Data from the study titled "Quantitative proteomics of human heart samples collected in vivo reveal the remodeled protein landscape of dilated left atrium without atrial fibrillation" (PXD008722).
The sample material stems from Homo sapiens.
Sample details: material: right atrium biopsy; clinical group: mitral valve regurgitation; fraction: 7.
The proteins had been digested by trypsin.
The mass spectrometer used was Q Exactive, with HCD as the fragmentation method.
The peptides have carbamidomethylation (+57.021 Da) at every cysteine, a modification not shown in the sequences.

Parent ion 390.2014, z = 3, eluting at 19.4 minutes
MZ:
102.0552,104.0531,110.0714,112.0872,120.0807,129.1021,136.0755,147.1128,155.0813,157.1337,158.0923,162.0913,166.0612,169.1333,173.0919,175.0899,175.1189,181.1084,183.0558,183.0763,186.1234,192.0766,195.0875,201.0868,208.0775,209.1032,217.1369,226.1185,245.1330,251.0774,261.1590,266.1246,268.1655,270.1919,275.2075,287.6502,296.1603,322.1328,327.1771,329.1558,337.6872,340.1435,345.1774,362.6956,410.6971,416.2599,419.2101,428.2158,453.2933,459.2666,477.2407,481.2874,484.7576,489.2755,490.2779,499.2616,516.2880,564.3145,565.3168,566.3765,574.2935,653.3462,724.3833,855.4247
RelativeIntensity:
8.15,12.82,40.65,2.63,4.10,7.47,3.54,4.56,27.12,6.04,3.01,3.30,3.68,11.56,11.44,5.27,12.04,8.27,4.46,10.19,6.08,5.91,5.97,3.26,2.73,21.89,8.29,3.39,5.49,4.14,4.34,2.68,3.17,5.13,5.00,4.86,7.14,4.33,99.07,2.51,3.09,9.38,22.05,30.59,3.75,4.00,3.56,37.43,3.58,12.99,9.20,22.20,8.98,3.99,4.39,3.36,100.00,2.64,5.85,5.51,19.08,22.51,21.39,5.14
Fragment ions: 175.1189 (y1 +R); 459.2666 (y4 +LGN); 516.2880 (y5 +G); 653.3462 (y6 +H); 327.1771 (y6^2+); 724.3833 (y7 +A); 362.6956 (y7^2+); 855.4247 (y8 +M); 428.2158 (y8^2+); 484.7576 (y9^2+ +L); 201.0868 (b2 +EA); 158.0923 (y1-NH3); 329.1558 (y3-NH3); 499.2616 (y5-NH3); 183.0763 (b2-H2O); 296.1603 (b3-H2O); 102.0552 (a1); 173.0919 (a2); 181.1084 (internal AH-CO); 195.0875 (internal HG); 209.1032 (internal AH); 217.1369 (internal LM-CO); 245.1330 (internal LM); 266.1246 (internal AHG); 340.1435 (internal MAH); 104.0531 (imm. M); 110.0714 (imm. H); 112.0872 (imm. R-NH3)
Matches:
#1 EALMAHGLGNR (confident)
Mods: none | Monoisotopic mass: 1167.5819 Da | Species: Homo sapiens | Observed mass: 1167.582 Da